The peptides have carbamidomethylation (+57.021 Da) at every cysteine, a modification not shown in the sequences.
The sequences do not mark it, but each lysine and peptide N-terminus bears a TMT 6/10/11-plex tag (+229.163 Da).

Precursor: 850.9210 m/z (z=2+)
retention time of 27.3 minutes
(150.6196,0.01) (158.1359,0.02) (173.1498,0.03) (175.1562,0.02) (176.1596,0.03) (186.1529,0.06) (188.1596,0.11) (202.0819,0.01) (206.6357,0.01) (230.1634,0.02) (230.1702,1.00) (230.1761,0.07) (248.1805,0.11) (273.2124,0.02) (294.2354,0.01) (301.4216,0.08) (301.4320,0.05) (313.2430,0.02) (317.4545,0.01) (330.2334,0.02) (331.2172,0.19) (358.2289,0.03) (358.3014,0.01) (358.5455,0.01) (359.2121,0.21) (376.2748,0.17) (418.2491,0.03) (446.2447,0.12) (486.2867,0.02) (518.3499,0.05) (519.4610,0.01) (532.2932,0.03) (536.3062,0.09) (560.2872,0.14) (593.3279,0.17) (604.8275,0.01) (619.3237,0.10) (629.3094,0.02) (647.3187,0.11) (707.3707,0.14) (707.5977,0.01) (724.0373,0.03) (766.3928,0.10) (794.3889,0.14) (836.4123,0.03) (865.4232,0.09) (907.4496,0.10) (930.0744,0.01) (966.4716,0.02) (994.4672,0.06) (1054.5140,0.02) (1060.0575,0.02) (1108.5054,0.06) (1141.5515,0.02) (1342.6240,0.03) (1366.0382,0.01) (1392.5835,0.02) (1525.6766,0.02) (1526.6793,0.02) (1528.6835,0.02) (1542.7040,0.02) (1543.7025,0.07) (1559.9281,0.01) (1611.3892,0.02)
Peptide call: ESNSFAENGCK [99%]
Chemical formula: C65[13C]8H115N17[15N]2O25S; Monoisotopic mass: 1699.8241 Da; Explained intensity: 74%; Protein match: Lathosterol oxidase (Sc5d, O88822); Position in protein: 276-286; Species: Mus musculus; Precursor neutral mass: 1699.827 Da; Stretches of unproven order: none
Labelled peaks:
202.0819  int SN
230.1702  whole tag
331.2172  a1
359.2121  b1
376.2748  y1
418.2491  a2
446.2447  b2
532.2932  a3
536.3062  y2
560.2872  b3
593.3279  y3
619.3237  a4
629.3094  b4-H2O
647.3187  b4
707.3707  y4
766.3928  a5
794.3889  b5
836.4123  y5
865.4232  b6
907.4496  y6
966.4716  a7
994.4672  b7
1054.5140  y7
1108.5054  b8
1141.5515  y8
1342.6240  y10

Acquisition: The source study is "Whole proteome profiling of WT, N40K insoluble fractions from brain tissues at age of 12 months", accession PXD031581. Sample species: Mus musculus. Hippocampus extracted with RIPA; insoluble pellet in 8 M urea/2% SDS, in-gel digestion, TMT labeling, basic pH RP-HPLC into 80 fractions, 2.5 h C18 nanoLC gradient, Q Exactive HF data-dependent MS/MS. Proteins were proteolysed with trypsin. MS/MS on Q Exactive HF, fragmentation by HCD.